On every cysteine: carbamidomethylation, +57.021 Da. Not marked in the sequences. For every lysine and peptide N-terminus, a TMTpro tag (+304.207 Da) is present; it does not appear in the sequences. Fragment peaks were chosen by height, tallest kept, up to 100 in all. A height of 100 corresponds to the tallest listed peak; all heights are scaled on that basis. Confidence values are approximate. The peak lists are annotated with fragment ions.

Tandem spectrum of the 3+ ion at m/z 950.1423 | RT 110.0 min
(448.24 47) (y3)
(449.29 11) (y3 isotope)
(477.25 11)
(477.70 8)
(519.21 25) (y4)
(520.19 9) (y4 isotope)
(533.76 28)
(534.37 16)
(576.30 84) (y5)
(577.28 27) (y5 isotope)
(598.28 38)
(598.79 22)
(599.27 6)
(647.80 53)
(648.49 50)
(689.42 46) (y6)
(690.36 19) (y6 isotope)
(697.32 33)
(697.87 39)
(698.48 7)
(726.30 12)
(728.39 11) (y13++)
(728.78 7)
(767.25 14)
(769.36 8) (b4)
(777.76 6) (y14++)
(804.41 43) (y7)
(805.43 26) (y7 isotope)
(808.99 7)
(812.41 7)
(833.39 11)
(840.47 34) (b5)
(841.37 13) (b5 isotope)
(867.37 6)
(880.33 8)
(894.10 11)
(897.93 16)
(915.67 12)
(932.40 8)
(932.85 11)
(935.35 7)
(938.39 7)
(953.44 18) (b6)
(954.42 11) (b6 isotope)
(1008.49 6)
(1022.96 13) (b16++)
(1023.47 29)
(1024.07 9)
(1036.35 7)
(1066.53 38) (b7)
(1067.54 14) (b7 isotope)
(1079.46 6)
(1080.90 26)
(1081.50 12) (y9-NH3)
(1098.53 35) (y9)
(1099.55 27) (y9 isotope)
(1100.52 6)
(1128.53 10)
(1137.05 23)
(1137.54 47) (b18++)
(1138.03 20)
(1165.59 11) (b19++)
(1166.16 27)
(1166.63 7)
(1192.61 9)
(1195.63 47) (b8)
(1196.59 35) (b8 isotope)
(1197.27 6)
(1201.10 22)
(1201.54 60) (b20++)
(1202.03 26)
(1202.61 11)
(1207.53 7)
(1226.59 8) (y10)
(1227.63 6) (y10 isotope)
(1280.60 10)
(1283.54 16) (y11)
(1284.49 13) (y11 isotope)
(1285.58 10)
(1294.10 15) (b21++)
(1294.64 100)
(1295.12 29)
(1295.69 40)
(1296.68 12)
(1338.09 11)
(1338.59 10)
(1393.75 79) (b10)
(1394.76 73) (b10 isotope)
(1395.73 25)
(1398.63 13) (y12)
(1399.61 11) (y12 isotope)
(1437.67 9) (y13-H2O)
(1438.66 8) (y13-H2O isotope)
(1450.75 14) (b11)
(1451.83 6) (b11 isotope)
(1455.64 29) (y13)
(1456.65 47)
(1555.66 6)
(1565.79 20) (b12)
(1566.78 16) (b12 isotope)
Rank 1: YGEDALLEVVGDGQFFDLGAWSR
Confidence: 99%
Modified residues: only the fixed ones | Elemental formula: C124[13C]7H191N29[15N]2O40 | Precursor error: +0.4 ppm | Intensity explained: 52% | Bond coverage: 17 of 22 | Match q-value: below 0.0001 | Protein's organism: Streptomyces formicae | Observed mass: 2847.405 Da

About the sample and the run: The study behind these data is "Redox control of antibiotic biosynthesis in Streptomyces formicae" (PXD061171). Source organism: Streptomyces formicae. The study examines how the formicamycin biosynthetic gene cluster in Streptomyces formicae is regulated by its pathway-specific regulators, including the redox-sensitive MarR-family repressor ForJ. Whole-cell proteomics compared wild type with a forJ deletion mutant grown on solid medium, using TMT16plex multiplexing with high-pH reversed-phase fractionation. Protein digestion was performed with trypsin. For these measurements the instrument was Orbitrap Eclipse and fragmentation was done by CID. The fragment scans are low resolution (about ±0.5 m/z).